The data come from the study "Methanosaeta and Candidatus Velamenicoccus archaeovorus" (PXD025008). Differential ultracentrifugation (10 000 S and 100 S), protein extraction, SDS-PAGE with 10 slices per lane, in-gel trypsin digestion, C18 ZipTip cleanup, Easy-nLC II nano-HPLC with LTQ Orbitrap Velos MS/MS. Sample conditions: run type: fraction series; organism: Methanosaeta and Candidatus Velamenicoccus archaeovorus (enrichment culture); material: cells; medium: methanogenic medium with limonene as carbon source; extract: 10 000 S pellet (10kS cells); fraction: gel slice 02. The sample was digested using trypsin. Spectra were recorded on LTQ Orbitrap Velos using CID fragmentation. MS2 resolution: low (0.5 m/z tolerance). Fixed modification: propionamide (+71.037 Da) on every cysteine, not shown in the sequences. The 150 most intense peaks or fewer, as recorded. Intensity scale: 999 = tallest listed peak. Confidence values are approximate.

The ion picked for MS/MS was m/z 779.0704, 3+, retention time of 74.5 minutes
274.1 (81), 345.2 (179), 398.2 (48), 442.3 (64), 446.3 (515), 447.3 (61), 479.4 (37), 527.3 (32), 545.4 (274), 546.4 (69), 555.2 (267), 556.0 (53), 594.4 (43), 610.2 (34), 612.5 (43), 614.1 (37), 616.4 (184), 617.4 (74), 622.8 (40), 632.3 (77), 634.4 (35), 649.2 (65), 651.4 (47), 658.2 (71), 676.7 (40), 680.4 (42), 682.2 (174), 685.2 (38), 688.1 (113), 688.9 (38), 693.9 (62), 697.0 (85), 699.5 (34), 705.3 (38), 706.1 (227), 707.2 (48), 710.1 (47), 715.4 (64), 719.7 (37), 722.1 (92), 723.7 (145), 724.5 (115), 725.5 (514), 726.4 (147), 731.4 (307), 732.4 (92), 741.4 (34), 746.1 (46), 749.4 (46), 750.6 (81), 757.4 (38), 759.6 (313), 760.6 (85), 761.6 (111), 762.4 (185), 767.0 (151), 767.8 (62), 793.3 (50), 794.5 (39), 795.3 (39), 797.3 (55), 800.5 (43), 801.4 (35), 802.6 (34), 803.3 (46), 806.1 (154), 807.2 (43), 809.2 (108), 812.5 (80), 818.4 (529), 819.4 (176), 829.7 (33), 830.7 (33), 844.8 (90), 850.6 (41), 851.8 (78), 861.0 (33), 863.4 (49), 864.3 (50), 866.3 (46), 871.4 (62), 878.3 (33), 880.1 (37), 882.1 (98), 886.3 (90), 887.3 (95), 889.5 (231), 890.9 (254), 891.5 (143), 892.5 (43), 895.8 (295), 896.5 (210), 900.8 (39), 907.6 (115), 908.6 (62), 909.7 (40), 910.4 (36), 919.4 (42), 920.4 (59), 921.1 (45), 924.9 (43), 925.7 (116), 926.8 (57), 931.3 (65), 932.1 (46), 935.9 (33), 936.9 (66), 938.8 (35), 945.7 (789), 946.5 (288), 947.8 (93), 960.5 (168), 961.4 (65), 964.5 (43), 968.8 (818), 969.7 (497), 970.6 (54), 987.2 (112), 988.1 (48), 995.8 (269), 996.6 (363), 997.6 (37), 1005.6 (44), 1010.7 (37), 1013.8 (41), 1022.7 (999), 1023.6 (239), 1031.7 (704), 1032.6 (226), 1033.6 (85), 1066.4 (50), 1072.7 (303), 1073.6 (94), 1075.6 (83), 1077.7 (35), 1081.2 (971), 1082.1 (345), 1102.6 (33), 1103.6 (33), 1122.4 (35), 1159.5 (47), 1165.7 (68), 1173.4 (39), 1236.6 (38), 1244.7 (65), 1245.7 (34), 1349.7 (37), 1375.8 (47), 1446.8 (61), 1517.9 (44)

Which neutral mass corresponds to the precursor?
The expression (m/z − 1.00728) × 3 evaluates to 2334.189 Da.

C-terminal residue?
Arginine (R)

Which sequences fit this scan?
#1 AAMPALGLSLFSTDAASDAVTAVR, probability 0.99

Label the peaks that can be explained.
274.1 (b3+), 345.2 (y3+), 442.3 (b5+), 446.3 (y4+), 447.3 (y4+ isotope), 545.4 (y5+), 546.4 (y5+ isotope), 555.2 (b6+), 556.0 (b6+ isotope), 594.4 (b7-H2O+), 616.4 (y6+), 617.4 (y6+ isotope), 632.3 (y13++), 697.0 (y14-H2O++), 706.1 (y14++), 725.5 (b8+), 726.4 (b8+ isotope), 731.4 (y7+), 732.4 (y7+ isotope), 750.6 (b16-H2O++), 759.6 (b16++), 762.4 (y15++), 800.5 (y8-H2O+), 806.1 (y16++), 812.5 (b9+), 818.4 (y8+), 819.4 (y8+ isotope), 871.4 (y9-H2O+), 882.1 (y18-H2O++), 889.5 (y9+), 890.9 (y18++), 895.8 (b19++), 907.6 (b10-H2O+), 908.6 (b10-H2O+ isotope), 925.7 (b10+), 926.8 (b10+ isotope), 945.7 (b20++), 947.8 (y19++), 960.5 (y10+), 961.4 (y10+ isotope), 987.2 (b21-H2O++), 1022.7 (b22-H2O++ or y21-H2O++), 1031.7 (y21++ or b22++), 1072.7 (b11+), 1073.6 (b11+ isotope), 1075.6 (y11+), 1081.2 (b23++), 1375.8 (b14+), 1446.8 (b15+)